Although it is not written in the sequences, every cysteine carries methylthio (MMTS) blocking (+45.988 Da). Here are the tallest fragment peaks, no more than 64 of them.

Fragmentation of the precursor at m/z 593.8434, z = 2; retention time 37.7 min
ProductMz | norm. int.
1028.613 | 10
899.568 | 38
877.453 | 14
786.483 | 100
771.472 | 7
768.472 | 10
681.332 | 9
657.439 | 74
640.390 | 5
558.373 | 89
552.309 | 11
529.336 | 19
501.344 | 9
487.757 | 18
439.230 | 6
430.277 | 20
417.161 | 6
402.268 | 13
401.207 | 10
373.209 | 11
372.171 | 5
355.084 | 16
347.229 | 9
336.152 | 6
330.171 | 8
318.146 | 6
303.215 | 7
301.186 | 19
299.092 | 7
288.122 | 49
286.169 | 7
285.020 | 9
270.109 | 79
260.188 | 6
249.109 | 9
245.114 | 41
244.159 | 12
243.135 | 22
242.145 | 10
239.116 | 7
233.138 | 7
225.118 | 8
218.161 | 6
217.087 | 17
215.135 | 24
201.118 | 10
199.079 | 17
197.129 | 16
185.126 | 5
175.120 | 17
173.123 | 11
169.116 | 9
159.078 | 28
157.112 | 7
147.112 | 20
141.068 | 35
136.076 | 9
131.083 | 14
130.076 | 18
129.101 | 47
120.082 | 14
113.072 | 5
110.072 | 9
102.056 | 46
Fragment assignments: y7 (786.483) | y5 (558.373) | b3-H2O (270.109) | y6 (657.439) | b3 (288.122) | y1-H2O (129.101) | immonium E (102.056) | y8 (899.568) | b2-H2O (141.068) | b2 (159.078) | int(EI) (243.135) | y1 (147.112) | a2 (131.083) | a4 (373.209) | y7-H2O (768.472) | b4 (401.207) | y9 (1028.613) | y4 (501.344) | y2 (303.215)
Best candidate: ASEIEVGVVRK - 99%
Formula: C51H91N15O17
Precursor mass error: +0.4 ppm
Backbone bonds with an ion: 8 of 10
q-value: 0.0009
Source protein: Proteasome subunit alpha type (KY290_011454, A0ABQ7W3B0)
Observed mass: 1185.672 Da
Residues the ladder does not order: A1-S2

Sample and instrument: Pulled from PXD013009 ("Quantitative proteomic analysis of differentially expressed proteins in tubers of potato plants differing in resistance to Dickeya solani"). Species sampled: Solanum tuberosum. Sample conditions: material: tuber tissue. The peptides result from digestion with trypsin. Run on Q Exactive.